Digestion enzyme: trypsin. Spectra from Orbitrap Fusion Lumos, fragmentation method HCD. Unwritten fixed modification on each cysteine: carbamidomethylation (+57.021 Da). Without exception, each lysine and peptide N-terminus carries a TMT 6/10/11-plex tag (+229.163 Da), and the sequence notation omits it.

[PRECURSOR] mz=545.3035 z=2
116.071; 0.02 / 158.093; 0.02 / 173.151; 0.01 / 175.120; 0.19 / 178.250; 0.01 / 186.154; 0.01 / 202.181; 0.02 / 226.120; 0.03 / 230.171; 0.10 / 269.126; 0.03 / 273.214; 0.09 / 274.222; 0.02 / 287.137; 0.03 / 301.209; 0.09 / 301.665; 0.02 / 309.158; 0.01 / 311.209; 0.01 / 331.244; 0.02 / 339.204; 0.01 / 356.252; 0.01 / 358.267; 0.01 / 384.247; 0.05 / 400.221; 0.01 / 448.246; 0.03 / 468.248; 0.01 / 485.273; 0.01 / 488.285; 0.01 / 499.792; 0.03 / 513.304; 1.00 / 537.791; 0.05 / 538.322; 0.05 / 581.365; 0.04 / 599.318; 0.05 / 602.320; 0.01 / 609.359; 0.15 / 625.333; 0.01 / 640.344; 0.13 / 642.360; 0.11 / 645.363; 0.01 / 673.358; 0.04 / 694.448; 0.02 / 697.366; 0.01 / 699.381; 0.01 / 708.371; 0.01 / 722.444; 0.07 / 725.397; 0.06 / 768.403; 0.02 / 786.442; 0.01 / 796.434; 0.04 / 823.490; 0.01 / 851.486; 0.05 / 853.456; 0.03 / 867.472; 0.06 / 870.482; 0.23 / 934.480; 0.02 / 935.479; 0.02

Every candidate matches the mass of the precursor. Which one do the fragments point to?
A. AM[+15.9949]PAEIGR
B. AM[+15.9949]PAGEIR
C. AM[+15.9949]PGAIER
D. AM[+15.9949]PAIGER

Option: C; peptide: AM[+15.9949]PGAIER.

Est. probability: 0.99
Peak labels:
  158.093 y1-NH3
  175.120 y1
  226.120 int(PGA)
  230.171 intact tag
  273.214 a1
  287.137 y2-NH3
  301.209 b1
  339.204 int(PGAI)
  384.247 b2-CH4SO
  400.221 y3-NH3
  448.246 b2
  468.248 int(PGAIE)
  488.285 y4
  513.304 precursor-CH4SO^2
  538.322 b4-CH4SO
  602.320 b4
  609.359 b5-CH4SO
  625.333 y6-NH3
  642.360 y6
  645.363 a5
  673.358 b5
  722.444 b6-CH4SO
  725.397 y7-CH4SO
  786.442 b6
  851.486 b7-CH4SO